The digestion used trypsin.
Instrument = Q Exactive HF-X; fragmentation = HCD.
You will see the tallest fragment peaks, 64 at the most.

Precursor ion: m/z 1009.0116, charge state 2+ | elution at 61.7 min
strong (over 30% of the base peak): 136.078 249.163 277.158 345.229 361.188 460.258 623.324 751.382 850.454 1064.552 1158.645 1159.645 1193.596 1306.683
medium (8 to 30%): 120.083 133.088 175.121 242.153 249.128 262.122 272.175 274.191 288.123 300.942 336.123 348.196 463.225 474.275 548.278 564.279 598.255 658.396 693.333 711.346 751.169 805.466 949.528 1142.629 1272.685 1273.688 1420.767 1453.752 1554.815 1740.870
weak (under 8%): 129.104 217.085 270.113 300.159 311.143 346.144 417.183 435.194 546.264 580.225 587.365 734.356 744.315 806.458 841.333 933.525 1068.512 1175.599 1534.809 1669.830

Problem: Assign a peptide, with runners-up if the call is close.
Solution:
* YIADTFLEDVVQYN(deam)AVR, 0.99

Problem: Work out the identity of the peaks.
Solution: {"249.163": "a2", "345.229": "y3", "136.078": "immonium Y", "1193.596": "y10", "277.158": "b2", "1306.683": "y11", "850.454": "y7", "460.258": "y4", "751.382": "y6", "1064.552": "y9", "623.324": "y5", "175.121": "y1", "1453.752": "y12", "949.528": "y8", "288.123": "int. ADT", "463.225": "b4", "120.083": "immonium F", "711.346": "b6", "1740.870": "y15", "1554.815": "y13", "348.196": "b3", "564.279": "b5", "274.191": "y2", "249.128": "int. TF", "693.333": "b6-H2O", "1669.830": "y14", "300.159": "int. IAD", "1068.512": "b9", "546.264": "b5-H2O", "435.194": "int. ADTF", "270.113": "int. ADT-H2O", "217.085": "int. DT", "734.356": "y6-NH3"}

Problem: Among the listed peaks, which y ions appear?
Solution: y1, y2, y3, y4, y5, y6, y7, y8, y9, y10, y11, y12, y13, y14 and y15.

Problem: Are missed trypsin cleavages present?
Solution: No missed sites.

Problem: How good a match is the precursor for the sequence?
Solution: The error is +12.2 ppm, given a calculated m/z of 1008.9993.